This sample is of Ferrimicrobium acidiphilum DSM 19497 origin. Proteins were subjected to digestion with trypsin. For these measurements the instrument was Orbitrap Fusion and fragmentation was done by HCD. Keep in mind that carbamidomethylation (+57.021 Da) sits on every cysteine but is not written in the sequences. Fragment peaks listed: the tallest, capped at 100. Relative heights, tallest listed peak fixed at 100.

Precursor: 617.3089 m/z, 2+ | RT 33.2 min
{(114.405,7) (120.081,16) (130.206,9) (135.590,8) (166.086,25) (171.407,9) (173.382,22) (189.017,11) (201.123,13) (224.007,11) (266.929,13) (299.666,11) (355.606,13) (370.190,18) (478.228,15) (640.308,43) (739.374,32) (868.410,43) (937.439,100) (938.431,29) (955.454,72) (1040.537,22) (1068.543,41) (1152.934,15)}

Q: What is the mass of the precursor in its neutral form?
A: Using (m/z − 1.00728) × 2, the mass is 1232.603 Da.

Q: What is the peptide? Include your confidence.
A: ERPEQVESIF
Confidence: almost certain, 99%

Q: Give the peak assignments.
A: Imm-F (120.081); y1 (166.086); int. SI (201.123); b6++ (370.190); b8++ (478.228); b5 (640.308); b6 (739.374); b7 (868.410); b8-H2O (937.439); b8-NH3 (938.431); b8 (955.454); a9 (1040.537); b9 (1068.543)